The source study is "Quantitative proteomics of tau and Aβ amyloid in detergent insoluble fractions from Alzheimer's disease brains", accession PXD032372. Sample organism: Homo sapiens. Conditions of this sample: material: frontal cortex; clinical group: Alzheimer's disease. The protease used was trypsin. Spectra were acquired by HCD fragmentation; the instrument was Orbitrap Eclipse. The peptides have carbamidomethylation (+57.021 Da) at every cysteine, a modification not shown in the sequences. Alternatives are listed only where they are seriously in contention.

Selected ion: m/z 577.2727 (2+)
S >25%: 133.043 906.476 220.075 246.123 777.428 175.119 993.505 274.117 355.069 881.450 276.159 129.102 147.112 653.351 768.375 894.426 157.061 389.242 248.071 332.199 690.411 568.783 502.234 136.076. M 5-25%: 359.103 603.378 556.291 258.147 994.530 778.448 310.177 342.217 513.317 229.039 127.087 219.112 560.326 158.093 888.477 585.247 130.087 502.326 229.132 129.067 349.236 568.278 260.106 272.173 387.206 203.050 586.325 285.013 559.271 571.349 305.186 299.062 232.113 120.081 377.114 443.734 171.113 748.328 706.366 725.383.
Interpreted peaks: y1+ +K 147.11, y2+ +E 276.16, y3+ +L 389.24, y4+ +L 502.33, y5+ +T 603.38, y6+ +S 690.41, y7+ +S 777.43, y8+ +E 906.48, y9+ +S 993.51, b2+ +CS 248.07, b3+ +E 377.11, y1-H2O+ 129.10, y1-NH3+ 130.09, y2-H2O+ 258.15, y8-H2O+ 888.48, b3-H2O+ 359.10, a1+ 133.04, a2+ 220.08, precursor-H2O++ 568.28
Matches:
1) CSESSTLLEK, 0.99
Modifications: only the fixed ones | Molecular formula: C46H80N12O20S | Precursor mass error: -2.1 ppm | Intensity explained: 41% | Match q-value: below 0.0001 | Species: Homo sapiens | Observed mass: 1152.531 Da